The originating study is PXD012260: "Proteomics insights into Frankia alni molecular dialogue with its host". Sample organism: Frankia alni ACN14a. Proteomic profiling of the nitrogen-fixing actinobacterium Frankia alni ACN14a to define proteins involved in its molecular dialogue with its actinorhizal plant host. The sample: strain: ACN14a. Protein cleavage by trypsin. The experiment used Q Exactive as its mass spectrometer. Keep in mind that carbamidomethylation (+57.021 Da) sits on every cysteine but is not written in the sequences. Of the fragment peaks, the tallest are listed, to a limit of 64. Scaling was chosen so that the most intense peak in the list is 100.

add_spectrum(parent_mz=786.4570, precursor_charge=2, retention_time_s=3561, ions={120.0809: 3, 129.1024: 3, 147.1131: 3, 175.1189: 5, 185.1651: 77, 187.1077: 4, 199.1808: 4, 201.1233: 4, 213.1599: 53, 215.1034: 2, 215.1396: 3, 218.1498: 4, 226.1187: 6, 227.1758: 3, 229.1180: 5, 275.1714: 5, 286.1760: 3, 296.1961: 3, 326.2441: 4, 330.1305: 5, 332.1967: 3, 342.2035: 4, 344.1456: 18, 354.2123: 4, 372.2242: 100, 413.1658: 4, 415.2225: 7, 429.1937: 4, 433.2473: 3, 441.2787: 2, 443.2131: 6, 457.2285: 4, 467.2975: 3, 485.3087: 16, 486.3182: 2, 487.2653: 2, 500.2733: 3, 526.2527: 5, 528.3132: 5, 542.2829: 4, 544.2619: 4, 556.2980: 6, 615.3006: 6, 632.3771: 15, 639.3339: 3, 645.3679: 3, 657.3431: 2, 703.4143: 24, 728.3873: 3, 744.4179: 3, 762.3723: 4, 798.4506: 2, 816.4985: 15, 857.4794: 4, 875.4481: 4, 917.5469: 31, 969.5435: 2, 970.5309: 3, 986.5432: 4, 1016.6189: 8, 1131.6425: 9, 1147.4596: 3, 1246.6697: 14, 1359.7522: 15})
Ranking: {"VILDDVTLAFLPGAK": "99%"}
PTMs: none
Precursor error: +1.5 ppm
Share of listed intensity explained: 83%
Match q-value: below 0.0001
Protein: Energy-dependent translational throttle protein EttA (ettA, Q0RPN7)
Neutral mass: 1570.899 Da
Stretches of unproven order: V1-I2
Matched peaks: imm F = 120.0809; y1-H2O = 129.1024; y1 = 147.1131; a2 = 185.1651; DV-CO internal = 187.1077; IL-CO internal = 199.1808; y2-NH3 = 201.1233; b2 = 213.1599; DV internal = 215.1034; TL internal = 215.1396; y2 = 218.1498; PGA internal = 226.1187; IL internal = 227.1758; LD internal = 229.1180; y3 = 275.1714; TLA internal = 286.1760; b3 = 326.2441; DDV internal = 330.1305; LAF internal = 332.1967; ILD internal = 342.2035; LDD internal = 344.1456; y4-H2O = 354.2123; y4 = 372.2242; TLAF internal = 433.2473; LDDV internal = 443.2131; ILDD internal = 457.2285; y5 = 485.3087; b5 = 556.2980; y6 = 632.3771; y7 = 703.4143; y8 = 816.4985; y9 = 917.5469; y10 = 1016.6189; y11 = 1131.6425; y12 = 1246.6697; y13 = 1359.7522